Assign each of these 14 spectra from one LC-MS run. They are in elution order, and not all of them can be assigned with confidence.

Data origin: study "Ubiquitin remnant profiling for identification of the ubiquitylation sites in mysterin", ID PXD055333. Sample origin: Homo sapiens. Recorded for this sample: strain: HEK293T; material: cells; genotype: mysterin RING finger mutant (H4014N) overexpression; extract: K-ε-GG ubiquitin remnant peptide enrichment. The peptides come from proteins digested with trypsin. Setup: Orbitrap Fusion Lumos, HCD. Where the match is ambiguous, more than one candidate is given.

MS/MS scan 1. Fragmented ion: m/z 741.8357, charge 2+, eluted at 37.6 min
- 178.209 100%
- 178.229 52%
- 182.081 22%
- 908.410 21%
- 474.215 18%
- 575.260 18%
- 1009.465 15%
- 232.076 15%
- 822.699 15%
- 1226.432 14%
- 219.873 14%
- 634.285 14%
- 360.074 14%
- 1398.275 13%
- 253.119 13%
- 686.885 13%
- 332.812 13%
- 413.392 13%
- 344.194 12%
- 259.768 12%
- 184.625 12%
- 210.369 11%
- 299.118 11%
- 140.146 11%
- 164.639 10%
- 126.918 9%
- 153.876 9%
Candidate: AC[+57.0215]K[+114.0429]TPQSQQSAY (confidence 0.85)
Interpreted peaks: y1 at 182.081 | b2 at 232.076 | y2 at 253.119 | b3 at 474.215 | b4 at 575.260 | y8 at 908.410 | y9 at 1009.465

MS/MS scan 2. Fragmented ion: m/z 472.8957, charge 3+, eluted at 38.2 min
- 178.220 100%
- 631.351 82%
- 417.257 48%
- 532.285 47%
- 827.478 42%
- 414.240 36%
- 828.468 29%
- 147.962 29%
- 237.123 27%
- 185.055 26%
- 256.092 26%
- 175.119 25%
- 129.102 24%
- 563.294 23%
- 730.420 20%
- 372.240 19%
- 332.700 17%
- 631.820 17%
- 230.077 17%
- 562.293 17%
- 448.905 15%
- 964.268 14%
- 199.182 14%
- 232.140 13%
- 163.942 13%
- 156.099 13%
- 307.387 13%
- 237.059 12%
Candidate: DNADSSPVVDK[+114.0429]R (confidence 0.99)
Interpreted peaks: y1 at 175.119 | b2 at 230.077 | y6 2+ at 414.240 | y2 at 417.257 | y3 at 532.285 | y4 at 631.351 | y5 at 730.420 | y6 at 827.478

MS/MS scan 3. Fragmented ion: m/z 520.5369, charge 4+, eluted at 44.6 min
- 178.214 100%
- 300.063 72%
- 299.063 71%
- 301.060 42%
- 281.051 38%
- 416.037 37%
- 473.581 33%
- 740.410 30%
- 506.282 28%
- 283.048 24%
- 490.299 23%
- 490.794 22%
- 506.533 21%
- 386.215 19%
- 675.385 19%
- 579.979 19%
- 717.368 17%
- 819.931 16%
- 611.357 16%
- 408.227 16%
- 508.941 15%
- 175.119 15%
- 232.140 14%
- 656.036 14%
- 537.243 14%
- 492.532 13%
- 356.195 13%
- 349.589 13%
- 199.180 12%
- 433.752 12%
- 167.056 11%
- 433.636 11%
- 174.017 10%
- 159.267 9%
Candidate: K[+114.0429]VVC[+57.0215]EQK[+114.0429]LRPNIPNR (confidence 0.90)
Interpreted peaks: y1 at 175.119 | y3 at 386.215 | y7 2+ at 433.752 | y8 2+ at 490.299 | y13 3+ at 579.979 | y9 2+ at 611.357 | y10 2+ at 675.385 | y12 2+ at 819.931

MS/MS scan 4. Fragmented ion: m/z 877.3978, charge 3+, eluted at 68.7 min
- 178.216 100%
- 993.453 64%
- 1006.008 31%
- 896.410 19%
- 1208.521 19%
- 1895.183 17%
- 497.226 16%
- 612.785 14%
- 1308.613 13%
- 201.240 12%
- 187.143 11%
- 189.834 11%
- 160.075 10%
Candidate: ITPEFSK[+114.0429]WASDEMPSTSNGESSK selected as M+1 (confidence 0.60)
Interpreted peaks: a2 at 187.143 | y10 2+ at 497.226 | y9 at 896.410 | y10 at 993.453

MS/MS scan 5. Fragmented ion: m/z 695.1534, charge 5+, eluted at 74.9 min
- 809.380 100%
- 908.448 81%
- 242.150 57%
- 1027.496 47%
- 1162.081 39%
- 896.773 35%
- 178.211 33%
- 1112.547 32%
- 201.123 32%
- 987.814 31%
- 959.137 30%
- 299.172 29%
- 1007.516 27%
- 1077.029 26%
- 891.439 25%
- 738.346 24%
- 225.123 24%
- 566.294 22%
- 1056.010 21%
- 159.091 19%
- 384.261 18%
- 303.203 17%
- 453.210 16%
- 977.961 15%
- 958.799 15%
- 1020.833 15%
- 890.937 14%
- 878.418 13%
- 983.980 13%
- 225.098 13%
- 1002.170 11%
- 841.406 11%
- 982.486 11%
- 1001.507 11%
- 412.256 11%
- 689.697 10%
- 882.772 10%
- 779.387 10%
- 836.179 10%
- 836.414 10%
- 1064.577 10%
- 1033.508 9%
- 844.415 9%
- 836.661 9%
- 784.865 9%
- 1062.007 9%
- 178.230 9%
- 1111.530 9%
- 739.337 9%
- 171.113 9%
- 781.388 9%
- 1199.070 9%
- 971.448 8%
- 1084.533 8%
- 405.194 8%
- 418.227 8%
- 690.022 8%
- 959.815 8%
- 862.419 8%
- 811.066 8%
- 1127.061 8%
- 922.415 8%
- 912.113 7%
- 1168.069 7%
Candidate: no peptide assigned

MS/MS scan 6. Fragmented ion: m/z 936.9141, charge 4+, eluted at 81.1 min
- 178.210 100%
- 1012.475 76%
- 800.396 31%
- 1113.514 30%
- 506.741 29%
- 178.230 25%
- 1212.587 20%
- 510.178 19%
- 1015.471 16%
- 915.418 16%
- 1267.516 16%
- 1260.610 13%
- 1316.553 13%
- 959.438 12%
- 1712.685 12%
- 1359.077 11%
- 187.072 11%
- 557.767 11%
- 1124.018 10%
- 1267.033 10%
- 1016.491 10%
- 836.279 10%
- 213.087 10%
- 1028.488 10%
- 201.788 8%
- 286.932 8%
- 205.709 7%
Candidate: DAVK[+114.0429]DFDC[+57.0215]C[+57.0215]C[+57.0215]LSLQPC[+57.0215]HDPVVTPDGYLYER selected as M+1 (confidence 0.55)
Interpreted peaks: b2 at 187.072 | internal-DP at 213.087 | y8 2+ at 506.741 | internal-PC[+57.0215]HD at 510.178 | y6 at 800.396 | y7 at 915.418 | y16 2+ at 959.438 | y8 at 1012.475 | y9 at 1113.514 | y10 at 1212.587

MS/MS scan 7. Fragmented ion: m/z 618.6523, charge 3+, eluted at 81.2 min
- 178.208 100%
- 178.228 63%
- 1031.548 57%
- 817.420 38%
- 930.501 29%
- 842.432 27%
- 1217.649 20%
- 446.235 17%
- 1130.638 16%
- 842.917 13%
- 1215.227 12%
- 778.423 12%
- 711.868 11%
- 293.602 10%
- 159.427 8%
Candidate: GIFN[+0.9840]GFSVTLK[+114.0429]EDGVR (confidence 0.90)
Interpreted peaks: y4 at 446.235 | y6 at 817.420 | y14 2+ at 842.432 | y7 at 930.501 | y8 at 1031.548 | y9 at 1130.638 | y10 at 1217.649

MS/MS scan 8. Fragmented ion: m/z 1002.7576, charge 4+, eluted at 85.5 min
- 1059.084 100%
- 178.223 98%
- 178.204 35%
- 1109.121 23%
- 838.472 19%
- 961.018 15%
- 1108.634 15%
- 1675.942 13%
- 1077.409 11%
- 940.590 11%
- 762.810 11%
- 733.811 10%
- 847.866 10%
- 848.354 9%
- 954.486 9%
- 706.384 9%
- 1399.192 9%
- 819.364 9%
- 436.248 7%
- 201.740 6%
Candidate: GAGFNQNN[+0.9840]GAGSENFGLGVVPVSASPSSVEVHPVLEK[+114.0429]LK (confidence 0.35); alternatively GAGFNQN[+0.9840]NGAGSENFGLGVVPVSASPSSVEVHPVLEK[+114.0429]LK (confidence 0.05); alternatively GAGFN[+0.9840]QNNGAGSENFGLGVVPVSASPSSVEVHPVLEK[+114.0429]LK (confidence 0.05); alternatively GAGFNQNNGAGSEN[+0.9840]FGLGVVPVSASPSSVEVHPVLEK[+114.0429]LK (confidence 0.05)
Interpreted peaks under the best match: y19 3+ at 706.384 | y14 2+ at 838.472 | y7 at 940.590 | y17 2+ at 961.018 | y19 2+ at 1059.084 | y20 2+ at 1108.634 | y14 at 1675.942

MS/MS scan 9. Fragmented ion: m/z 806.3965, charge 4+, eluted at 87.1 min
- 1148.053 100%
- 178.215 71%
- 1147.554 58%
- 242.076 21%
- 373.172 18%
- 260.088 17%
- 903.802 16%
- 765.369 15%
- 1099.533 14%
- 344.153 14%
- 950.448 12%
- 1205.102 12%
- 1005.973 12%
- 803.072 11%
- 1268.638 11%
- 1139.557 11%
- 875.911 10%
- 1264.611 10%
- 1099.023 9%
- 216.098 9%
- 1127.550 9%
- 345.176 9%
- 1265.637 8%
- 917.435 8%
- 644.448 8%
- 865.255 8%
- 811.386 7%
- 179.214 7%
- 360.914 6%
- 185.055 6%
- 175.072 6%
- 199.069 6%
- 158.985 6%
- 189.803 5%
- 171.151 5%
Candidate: DSGLVSQQLPWLFEK[+114.0429]DHMVVGHWENR selected as M+1 (confidence 0.90)
Interpreted peaks: a2 at 175.072 | b2-H2O at 185.055 | b3-H2O at 242.076 | b3 at 260.088 | a4 at 345.176 | b4 at 373.172 | y17 3+ at 765.369 | y18 3+ at 803.072 | y12 2+ at 811.386 | y13 2+ at 875.911 | y21 3+ at 917.435 | y15 2+ at 1005.973 | y16 2+ at 1099.023 | y16 2+ iso1 at 1099.533 | y9 at 1127.550 | y17 2+ at 1147.554 | y17 2+ iso1 at 1148.053 | y10 at 1264.611

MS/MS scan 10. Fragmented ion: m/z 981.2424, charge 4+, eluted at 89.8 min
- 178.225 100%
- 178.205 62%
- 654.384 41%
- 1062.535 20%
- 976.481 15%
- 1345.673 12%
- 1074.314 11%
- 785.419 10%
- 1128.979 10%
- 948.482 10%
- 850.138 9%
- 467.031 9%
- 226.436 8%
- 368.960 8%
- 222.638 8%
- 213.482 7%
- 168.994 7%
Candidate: LIDFGIANQMQPDTTSVVK[+114.0429]DSQVGTVNYMPPEAIK selected as M+1 (confidence 0.60)
Interpreted peaks: y6 at 654.384 | y7 at 785.419 | y8 at 948.482 | precursor-H2O 4+ at 976.481 | y9 at 1062.535 | y24 2+ at 1345.673

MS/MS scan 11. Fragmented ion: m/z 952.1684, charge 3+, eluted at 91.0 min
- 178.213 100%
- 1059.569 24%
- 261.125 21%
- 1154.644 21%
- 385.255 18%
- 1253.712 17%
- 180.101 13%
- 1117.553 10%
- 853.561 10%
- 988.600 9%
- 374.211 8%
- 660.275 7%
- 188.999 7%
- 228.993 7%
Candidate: IM[+15.9949]LFTGGPPTQGPGMVVGDELK[+114.0429]IPIR selected as M+1 (confidence 0.85)
Interpreted peaks: b2 at 261.125 | b3 at 374.211 | y3 at 385.255 | y6 at 853.561 | y19 2+ at 1059.569 | y9 at 1154.644 | y10 at 1253.712

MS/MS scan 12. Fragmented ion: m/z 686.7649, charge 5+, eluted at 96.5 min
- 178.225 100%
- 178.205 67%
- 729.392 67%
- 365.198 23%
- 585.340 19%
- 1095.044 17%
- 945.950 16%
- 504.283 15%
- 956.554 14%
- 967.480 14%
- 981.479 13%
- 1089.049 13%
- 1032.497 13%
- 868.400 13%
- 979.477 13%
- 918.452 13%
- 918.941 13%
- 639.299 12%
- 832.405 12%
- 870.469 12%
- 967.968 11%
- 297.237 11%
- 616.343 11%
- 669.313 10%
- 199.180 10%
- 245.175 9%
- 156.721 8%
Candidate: ATDIPVSHC[+57.0215]LLHEDFVVELQGLLLPQDK[+114.0429]K selected as M+1 (confidence 0.35); alternatively ATDIPVSHC[+57.0215]LLHEDFVVELQGLLLPQDKK[+114.0429] selected as M+1 (confidence 0.25)
The doubt is over which residue is modified.
Interpreted peaks under the best match: y5 2+ at 365.198 | y3 at 504.283 | y5 at 729.392 | b15 2+ at 868.400 | b17 2+ at 967.480

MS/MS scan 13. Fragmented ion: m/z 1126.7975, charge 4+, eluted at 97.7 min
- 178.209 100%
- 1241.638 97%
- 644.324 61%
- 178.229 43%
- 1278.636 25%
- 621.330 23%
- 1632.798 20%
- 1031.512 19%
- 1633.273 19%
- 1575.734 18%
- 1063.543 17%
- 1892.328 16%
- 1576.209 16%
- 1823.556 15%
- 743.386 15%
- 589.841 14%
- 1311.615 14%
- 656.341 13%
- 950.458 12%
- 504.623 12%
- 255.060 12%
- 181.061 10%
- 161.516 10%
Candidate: ISPEDTHLAVSQPLTEMFTSSFC[+57.0215]K[+114.0429]NDVLPLSNSVPEDVGK selected as M+1 (confidence 0.55)
Interpreted peaks: y12 2+ at 621.330 | y6 at 644.324 | y7 at 743.386 | y10 at 1031.512 | b10 at 1063.543 | y12 at 1241.638 | b12 at 1278.636

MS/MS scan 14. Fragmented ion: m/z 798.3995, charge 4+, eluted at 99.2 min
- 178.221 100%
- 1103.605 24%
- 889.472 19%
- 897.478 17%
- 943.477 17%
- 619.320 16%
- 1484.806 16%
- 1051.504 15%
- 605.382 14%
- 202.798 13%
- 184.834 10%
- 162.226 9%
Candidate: KFC[+57.0215]TTGIDGAMTIWDFK[+114.0429]TLESSIQGLR selected as M+1 (confidence 0.45); alternatively K[+114.0429]FC[+57.0215]TTGIDGAMTIWDFKTLESSIQGLR selected as M+1 (confidence 0.10)
The doubt is over which residue is modified.
Interpreted peaks under the best match: y8 at 889.472 | y14 2+ at 897.478 | b10 at 1051.504 | y10 at 1103.605